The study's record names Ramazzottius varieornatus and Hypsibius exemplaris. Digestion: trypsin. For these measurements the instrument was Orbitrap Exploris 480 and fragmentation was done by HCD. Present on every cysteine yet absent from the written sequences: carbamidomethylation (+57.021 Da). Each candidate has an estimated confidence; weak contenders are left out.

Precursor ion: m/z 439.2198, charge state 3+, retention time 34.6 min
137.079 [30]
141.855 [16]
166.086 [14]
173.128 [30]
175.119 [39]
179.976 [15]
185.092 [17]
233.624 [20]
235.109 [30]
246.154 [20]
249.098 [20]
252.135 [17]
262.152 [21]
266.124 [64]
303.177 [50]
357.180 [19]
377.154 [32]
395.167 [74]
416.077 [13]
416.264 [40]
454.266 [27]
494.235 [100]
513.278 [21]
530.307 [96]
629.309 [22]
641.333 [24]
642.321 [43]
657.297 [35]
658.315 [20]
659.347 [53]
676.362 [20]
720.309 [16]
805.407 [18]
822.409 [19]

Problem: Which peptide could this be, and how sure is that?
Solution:
1) HQEVYENLQR, probability 99%

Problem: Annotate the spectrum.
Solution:
y(1): 175.119
b(2)-NH3: 249.098
b(2): 266.124
y(2): 303.177
b(3)-H2O: 377.154
b(3): 395.167
y(3): 416.264
b(4): 494.235
y(4)-NH3: 513.278
y(4): 530.307
y(5)-H2O: 641.333
y(5)-NH3: 642.321
b(5): 657.297
y(5): 659.347
y(6): 822.409